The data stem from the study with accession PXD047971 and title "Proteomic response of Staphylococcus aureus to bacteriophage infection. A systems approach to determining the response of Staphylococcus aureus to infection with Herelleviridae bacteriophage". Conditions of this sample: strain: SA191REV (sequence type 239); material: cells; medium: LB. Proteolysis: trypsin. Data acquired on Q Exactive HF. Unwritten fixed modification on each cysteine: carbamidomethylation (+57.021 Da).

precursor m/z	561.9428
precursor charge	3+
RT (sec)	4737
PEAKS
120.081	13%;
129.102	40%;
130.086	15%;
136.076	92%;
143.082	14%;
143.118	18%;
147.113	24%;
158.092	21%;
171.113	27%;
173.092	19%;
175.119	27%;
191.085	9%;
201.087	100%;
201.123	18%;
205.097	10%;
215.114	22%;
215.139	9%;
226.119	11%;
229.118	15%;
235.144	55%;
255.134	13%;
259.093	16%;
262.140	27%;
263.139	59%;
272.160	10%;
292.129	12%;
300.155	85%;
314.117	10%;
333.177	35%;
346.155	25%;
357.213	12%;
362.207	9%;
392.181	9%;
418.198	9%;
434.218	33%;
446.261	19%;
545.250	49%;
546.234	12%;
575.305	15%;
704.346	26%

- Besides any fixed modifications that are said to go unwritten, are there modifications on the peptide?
  No.

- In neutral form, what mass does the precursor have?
  The expression (m/z − 1.00728) × 3 evaluates to 1682.807 Da.

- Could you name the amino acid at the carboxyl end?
  Lysine, written K.

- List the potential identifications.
  IKDIYESMEEIADK (0.99)

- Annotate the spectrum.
  * 136.076 = immonium Y
* 300.155 = int IAD
* 129.102 = y1-H2O
* 333.177 = y3
* 262.140 = y2
* 704.346 = y6
* 147.113 = y1
* 446.261 = y4
* 575.305 = y5
* 130.086 = y1-NH3
* 357.213 = b3
* 418.198 = y7^2+
* 392.181 = int DIY

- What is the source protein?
  DUF47 domain-containing protein (ykaA, A0A0D1GNJ9), residues 176 to 189; number of other genes with the same peptide: 2.